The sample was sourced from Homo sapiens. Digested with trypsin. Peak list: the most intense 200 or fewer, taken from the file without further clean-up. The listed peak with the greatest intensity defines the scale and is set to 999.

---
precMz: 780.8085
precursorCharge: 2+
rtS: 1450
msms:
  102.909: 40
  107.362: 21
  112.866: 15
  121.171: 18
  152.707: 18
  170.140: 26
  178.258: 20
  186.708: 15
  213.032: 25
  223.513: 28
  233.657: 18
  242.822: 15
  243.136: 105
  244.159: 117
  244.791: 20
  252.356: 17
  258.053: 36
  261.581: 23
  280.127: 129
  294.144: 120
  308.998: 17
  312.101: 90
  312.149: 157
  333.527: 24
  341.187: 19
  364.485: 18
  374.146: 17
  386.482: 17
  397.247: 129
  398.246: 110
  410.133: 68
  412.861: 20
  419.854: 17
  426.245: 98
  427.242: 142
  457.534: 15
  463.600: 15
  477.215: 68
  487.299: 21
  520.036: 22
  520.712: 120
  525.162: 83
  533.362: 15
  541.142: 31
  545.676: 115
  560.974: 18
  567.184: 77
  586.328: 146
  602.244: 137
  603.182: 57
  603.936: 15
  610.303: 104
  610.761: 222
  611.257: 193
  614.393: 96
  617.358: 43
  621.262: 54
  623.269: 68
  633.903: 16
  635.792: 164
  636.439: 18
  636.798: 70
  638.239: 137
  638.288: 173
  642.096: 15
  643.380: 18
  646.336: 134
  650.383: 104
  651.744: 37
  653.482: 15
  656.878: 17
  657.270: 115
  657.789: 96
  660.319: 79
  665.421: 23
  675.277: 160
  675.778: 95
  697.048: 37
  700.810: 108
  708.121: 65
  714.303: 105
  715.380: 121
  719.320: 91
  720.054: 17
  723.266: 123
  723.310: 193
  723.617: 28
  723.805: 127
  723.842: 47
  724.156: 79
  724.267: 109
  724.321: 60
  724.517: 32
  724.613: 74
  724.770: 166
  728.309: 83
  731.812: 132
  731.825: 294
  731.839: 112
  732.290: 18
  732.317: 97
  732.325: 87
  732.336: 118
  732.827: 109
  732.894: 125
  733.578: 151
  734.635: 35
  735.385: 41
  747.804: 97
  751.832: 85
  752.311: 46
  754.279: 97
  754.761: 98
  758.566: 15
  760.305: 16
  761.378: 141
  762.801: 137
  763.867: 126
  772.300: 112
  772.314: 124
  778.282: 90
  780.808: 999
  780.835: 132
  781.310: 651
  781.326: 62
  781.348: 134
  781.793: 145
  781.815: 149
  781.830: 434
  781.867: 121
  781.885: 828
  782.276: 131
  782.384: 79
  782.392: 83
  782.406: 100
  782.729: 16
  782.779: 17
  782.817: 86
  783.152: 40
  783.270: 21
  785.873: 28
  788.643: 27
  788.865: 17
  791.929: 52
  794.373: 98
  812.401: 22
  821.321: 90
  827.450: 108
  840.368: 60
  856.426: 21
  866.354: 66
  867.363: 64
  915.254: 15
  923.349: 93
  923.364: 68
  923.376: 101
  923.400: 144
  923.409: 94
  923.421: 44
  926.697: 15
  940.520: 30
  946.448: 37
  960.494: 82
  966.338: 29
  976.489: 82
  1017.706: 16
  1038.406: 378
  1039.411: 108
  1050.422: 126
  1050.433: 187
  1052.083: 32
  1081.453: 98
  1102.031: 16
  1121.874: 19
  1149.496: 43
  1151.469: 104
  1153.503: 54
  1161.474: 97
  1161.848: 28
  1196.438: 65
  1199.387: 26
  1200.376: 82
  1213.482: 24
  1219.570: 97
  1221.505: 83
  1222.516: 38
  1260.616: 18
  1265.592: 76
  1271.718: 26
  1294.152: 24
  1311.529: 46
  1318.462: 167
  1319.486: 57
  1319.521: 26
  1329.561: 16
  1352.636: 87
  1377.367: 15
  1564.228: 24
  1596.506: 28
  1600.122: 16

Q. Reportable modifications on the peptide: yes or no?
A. Yes, modified as follows: phosphorylation on S3.

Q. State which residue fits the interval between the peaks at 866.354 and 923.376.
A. Peak-to-peak difference 57.022; matches glycine (G), residue mass 57.021.

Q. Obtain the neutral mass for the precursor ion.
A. Evaluating 2 × (m/z − 1.00728) gives 1559.602 Da.

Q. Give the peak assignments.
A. 243.136 is b2, 312.149 is b3-H3PO4, 410.133 is b3, 525.162 is ES(+79.97)ID internal, 610.761 is y11-H3PO4++, 623.269 is y5, 638.239 is b5, 675.277 is y12-H3PO4++, 675.778 is y12-H3PO4++ isotope, 731.825 is precursor-H3PO4++, 752.311 is y6, 772.300 is precursor-NH3++, 780.808 is precursor++, 781.310 is precursor++ isotope, 840.368 is b8-H3PO4, 866.354 is y7, 867.363 is y7 isotope, 923.376 is y8, 1038.406 is y9, 1039.411 is y9 isotope, 1151.469 is y10, 1196.438 is b10, 1318.462 is y11

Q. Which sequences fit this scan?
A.
- LES(+79.97)IDGNEEESMK (confidence 0.99)

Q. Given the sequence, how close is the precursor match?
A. The mass error is -2.4 ppm, as the calculated m/z is 780.8104.

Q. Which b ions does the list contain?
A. b2, b3, b5 and b10.